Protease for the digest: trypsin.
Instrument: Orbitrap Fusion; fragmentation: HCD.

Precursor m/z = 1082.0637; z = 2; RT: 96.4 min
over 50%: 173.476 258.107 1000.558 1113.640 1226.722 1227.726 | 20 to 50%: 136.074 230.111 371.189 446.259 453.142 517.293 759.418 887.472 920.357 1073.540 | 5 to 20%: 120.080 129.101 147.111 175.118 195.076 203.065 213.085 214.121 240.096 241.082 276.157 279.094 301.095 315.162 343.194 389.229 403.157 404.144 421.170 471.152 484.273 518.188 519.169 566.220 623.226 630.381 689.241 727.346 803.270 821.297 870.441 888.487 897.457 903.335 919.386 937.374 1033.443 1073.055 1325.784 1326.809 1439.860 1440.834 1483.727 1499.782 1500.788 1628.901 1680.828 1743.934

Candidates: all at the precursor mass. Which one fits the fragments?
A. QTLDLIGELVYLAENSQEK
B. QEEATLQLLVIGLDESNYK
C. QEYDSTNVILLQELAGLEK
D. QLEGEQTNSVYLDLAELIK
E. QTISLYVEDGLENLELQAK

Which one? C, QEYDSTNVILLQELAGLEK.

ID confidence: very strong, 99%
Fragment matches: 147.111 y1 +K | 276.157 y2 +E | 389.229 y3 +L | 446.259 y4 +G | 517.293 y5 +A | 630.381 y6 +L | 759.418 y7 +E | 887.472 y8 +Q | 1000.558 y9 +L | 1113.640 y10 +L | 1226.722 y11 +I | 1325.784 y12 +V | 1439.860 y13 +N | 258.107 b2 +QE | 421.170 b3 +Y | 623.226 b5 +DS | 937.374 b8 +TNV | 129.101 y1-H2O | 870.441 y8-NH3 | 240.096 b2-H2O | 241.082 b2-NH3 | 403.157 b3-H2O | 404.144 b3-NH3 | 518.188 b4-H2O | 519.169 b4-NH3 | 821.297 b7-NH3 | 919.386 b8-H2O | 920.357 b8-NH3 | 1033.443 b9-NH3 | 230.111 a2 | 1073.055 precursor-H2O++ | 1073.540 precursor-NH3++ | 203.065 internal DS | 279.094 internal YD | 315.162 internal TNV | 371.189 internal LQE | 484.273 internal LLQE | 136.074 immonium Y | 1227.726 y11 iso1